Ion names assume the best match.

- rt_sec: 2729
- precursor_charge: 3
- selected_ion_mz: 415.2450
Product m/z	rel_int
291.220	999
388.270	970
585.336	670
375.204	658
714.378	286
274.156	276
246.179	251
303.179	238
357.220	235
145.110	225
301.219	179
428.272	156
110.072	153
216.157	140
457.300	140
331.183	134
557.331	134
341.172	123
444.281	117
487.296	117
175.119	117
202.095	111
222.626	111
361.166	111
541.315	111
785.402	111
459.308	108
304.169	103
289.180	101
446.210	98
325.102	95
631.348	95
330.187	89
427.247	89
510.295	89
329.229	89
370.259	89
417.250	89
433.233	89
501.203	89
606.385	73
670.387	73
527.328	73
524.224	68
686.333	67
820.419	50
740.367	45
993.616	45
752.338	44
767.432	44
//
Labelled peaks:
- 291.220: y1
- 388.270: y2
- 459.308: y3
- 274.156: b1
- 375.204: b2
- 585.336: b4
- 714.378: b5
- 785.402: b6
- 370.259: y2-18
- 145.110: intact tag
Rank 1: (+144.10)-ETPLEAAPK(+144.10)
Probability correct: 99%
Mods: an iTRAQ 4-plex tag on the N-terminus and an iTRAQ 4-plex tag on K9; Monoisotopic mass: 1242.7063 Da; Share of listed intensity explained: 50%; Protein match: L-threonine dehydratase (ilvA, A0A2W1K604); Position in protein: 34-42; Order not fixed by the main ion series: P3-L4

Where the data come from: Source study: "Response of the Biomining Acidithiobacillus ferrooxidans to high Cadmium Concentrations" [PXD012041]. The sample originates from Acidithiobacillus ferrooxidans ATCC 53993. Cells washed, sonicated; proteins precipitated, reduced (TCEP), alkylated (MMTS), trypsin-digested, iTRAQ 4-plex labelled (114 control, 115 adapted 100 mM CdSO4, 116 75 mM CdSO4 shock), pooled; nanoLC C18 250 min gradient, TripleTOF 5600 IDA. Recorded for this sample: strain: ATCC 53993; material: cells; itraq mix: control (114), adapted to 100 mM CdSO4 (115), 60 min shock in 75 mM CdSO4 (116). Protease: trypsin. Mass spectrometer used: TripleTOF 5600.